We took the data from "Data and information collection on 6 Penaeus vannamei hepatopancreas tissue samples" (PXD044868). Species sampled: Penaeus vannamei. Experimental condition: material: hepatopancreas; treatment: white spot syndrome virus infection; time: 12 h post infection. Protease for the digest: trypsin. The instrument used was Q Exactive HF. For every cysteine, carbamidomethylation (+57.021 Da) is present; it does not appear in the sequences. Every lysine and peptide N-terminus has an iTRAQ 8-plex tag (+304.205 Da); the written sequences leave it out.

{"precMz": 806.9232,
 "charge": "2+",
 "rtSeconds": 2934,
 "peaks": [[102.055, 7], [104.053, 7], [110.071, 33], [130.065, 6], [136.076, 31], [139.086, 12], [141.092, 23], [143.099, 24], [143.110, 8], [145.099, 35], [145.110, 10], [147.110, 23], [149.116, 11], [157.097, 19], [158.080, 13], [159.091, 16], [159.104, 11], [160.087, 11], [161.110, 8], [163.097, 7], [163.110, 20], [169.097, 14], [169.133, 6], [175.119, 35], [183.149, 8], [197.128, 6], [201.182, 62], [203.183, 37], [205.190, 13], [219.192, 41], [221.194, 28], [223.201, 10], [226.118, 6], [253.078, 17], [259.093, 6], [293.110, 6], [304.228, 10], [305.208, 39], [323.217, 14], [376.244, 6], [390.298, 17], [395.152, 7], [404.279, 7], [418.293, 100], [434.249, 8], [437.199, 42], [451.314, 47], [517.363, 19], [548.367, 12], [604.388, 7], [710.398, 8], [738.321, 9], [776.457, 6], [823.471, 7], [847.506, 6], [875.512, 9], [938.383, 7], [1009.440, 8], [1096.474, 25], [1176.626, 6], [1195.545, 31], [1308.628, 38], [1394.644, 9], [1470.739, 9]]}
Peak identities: 102.055 = immonium E | 104.053 = immonium M | 175.119 = y1 | 390.298 = a1 | 418.293 = b1 | 437.199 = y3 | 517.363 = b2 | 604.388 = b3 | 738.321 = y6 | 875.512 = b6 | 1009.440 = y9 | 1096.474 = y10 | 1176.626 = b9 | 1195.545 = y11
Peptide: LVSAAEVSDMMR (99%)
Share of listed intensity explained: 28%
Neutral mass: 1611.832 Da
Order not fixed by the main ion series: A4-E6, V7-D9